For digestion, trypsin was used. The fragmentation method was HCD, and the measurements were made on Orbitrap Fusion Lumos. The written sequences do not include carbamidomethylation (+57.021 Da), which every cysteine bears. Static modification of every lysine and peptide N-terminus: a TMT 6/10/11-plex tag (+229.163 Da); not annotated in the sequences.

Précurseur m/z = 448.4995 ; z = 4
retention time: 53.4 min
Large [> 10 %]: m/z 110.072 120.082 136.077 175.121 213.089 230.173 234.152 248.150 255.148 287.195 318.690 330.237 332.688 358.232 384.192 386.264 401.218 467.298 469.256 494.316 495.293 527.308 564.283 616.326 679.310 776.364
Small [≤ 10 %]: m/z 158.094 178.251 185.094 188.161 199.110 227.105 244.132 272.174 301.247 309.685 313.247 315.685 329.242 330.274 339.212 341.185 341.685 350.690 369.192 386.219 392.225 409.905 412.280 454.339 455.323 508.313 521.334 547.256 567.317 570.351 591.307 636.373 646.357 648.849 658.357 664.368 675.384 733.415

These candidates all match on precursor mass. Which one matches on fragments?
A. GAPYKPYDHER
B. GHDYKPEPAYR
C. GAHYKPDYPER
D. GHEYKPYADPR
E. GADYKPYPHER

C fits best.

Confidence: 0.98
Explained peaks: 230.173 tag ion, 110.072 immonium H, 136.077 immonium Y, 358.232 b(2), 564.283 y(4), 495.293 b(3), 175.121 y(1), 330.237 a(2), 467.298 a(3), 776.364 y(6), 401.218 y(3), 248.150 b(3)^2, 384.192 y(3)-NH3, 679.310 y(5), 287.195 b(1), 213.089 internal PD, 508.313 b(5)^2, 733.415 internal YKPD, 227.105 internal PE, 570.351 internal KPD, 567.317 y(7)^2, 521.334 internal YK, 547.256 y(4)-NH3, 185.094 internal PD-CO, 158.094 y(1)-NH3, 455.323 internal KP, 648.849 y(8)^2, 199.110 internal PE-CO, 339.212 b(5)^3, 658.357 b(4), 409.905 b(7)^3